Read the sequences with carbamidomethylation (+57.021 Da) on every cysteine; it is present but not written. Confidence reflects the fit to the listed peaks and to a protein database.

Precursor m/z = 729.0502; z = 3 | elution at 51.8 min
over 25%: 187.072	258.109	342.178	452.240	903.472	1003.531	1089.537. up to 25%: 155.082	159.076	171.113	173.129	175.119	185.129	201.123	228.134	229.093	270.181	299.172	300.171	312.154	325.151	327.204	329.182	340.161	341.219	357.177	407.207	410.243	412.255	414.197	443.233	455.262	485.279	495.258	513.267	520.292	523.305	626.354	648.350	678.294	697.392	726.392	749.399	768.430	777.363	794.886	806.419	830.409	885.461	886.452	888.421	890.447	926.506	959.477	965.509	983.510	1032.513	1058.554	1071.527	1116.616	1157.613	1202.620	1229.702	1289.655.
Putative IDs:
1. GEAVGVIAAQSIGEPGTQLTMR | 0.99
Modified residues: none; Elemental formula: C92H157N27O32S; Monoisotopic mass: 2184.1209 Da; Error: +3.6 ppm; Matched intensity: 70%; From protein: DNA-directed RNA polymerase subunit beta' (rpoC, Q7N9A3); Protein positions: 912-933; Organism: Photorhabdus laumondii; Precursor neutral mass: 2184.129 Da; Order not fixed by the main ion series: G1-E2, T20-M21
Peak identities:
155.08 int. PG
159.08 a2
171.11 int. AV
173.13 int. SI-CO
175.12 y1
185.13 int. IA
187.07 b2
201.12 int. SI
228.13 int. AVG
258.11 b3
270.18 int. GVI
327.20 int. AVGV
329.18 a4
341.22 int. GVIA
357.18 b4
407.21 y3
414.20 b5
443.23 y8-H2O(2+)
452.24 y8(2+)
485.28 a6
495.26 b6-H2O
513.27 b6
520.29 y4
626.35 b7
648.35 y5
697.39 b8
749.40 y6
768.43 b9
806.42 y7
885.46 y8-H2O
886.45 y8-H2O M+1
903.47 y8
965.51 b11-H2O
983.51 b11
1032.51 y9
1071.53 y10-H2O
1089.54 y10
1202.62 y11
1289.66 y12

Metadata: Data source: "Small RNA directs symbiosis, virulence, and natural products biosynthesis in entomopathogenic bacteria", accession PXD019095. Sample from Photorhabdus laumondii. For digestion, trypsin was used. Instrument: Q Exactive.